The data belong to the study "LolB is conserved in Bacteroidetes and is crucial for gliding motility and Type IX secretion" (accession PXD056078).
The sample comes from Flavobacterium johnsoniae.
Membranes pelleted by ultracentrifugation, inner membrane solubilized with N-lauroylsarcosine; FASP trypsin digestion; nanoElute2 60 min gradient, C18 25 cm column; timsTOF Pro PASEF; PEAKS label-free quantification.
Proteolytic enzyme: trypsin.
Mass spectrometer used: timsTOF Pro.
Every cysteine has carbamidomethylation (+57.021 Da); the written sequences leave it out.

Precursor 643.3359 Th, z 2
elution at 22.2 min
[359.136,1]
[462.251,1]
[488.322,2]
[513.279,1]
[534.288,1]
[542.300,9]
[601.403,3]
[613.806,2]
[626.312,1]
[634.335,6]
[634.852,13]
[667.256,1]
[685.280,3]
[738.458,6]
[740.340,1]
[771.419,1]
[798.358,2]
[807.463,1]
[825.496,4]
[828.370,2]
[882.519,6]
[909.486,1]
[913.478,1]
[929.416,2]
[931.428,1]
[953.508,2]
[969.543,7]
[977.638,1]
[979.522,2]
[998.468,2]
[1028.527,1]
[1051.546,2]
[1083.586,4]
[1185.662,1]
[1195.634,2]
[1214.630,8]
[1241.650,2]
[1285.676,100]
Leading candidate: AMNSGSHLTVLR
ID confidence: secure
Mods: none; Elemental formula: C53H92N18O17S; Calculated monoisotopic mass: 1284.6609 Da; Precursor mass error: -2.8 ppm; Share of listed intensity explained: 79%; Bond coverage: 9 of 11; Precursor neutral mass: 1284.657 Da; Residues whose order the peaks leave open: T9-V10, L11-R12
Explained peaks:
[359.136,1] <unknown>
[462.251,1] <unknown>
[488.322,2] <y4>
[513.279,1] <unknown>
[534.288,1] <unknown>
[542.300,9] <y10++>
[601.403,3] <y5>
[613.806,2] <unknown>
[626.312,1] <unknown>
[634.335,6] <parent-H2O++>
[634.852,13] <unknown>
[667.256,1] <b7-H2O>
[685.280,3] <b7>
[738.458,6] <y6>
[740.340,1] <unknown>
[771.419,1] <unknown>
[798.358,2] <b8>
[807.463,1] <unknown>
[825.496,4] <y7>
[828.370,2] <unknown>
[882.519,6] <y8>
[909.486,1] <unknown>
[913.478,1] <unknown>
[929.416,2] <unknown>
[931.428,1] <unknown>
[953.508,2] <unknown>
[969.543,7] <y9>
[977.638,1] <unknown>
[979.522,2] <unknown>
[998.468,2] <b10>
[1028.527,1] <unknown>
[1051.546,2] <unknown>
[1083.586,4] <y10>
[1185.662,1] <unknown>
[1195.634,2] <unknown>
[1214.630,8] <y11>
[1241.650,2] <unknown>
[1285.676,100] <parent>